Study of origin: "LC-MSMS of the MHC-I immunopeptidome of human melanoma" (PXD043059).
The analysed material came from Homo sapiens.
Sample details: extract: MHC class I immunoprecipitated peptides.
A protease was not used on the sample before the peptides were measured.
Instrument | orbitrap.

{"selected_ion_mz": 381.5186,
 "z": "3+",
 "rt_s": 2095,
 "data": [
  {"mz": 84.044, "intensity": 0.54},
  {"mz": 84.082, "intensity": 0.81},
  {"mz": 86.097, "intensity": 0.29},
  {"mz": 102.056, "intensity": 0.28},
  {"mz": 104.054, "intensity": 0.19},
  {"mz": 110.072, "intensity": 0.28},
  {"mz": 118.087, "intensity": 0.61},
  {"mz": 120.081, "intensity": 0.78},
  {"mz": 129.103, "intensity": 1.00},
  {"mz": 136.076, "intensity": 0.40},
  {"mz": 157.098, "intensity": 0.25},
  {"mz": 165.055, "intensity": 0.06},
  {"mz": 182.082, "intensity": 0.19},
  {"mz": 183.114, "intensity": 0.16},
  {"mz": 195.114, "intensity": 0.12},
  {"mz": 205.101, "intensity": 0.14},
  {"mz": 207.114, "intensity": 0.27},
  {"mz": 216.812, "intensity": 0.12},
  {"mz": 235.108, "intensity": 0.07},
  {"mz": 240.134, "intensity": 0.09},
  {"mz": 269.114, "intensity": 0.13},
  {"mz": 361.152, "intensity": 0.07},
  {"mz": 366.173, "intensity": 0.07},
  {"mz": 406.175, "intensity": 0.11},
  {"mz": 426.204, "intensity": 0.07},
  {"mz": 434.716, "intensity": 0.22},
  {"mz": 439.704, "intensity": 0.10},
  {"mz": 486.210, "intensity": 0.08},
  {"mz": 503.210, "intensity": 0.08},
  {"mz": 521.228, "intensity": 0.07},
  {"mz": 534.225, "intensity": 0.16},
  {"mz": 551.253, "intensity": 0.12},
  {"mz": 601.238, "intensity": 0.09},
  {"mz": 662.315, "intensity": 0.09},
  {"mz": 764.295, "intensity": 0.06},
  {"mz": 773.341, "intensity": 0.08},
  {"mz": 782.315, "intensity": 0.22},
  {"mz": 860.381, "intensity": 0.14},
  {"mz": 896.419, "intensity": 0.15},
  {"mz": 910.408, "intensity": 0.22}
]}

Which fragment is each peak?
118.09 -> y1 +V; 534.23 -> b4; 662.32 -> b5 +K; 896.42 -> b7 +SF; 240.13 -> b2-H2O; 366.17 -> b6-H2O 2+; 439.70 -> b7-H2O 2+; 84.04 -> imm E-H2O; 84.08 -> imm K-NH3; 102.06 -> imm E; 104.05 -> imm M; 120.08 -> imm F

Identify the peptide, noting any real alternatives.
KEM[Oxidation]EKSFEV, probability 0.99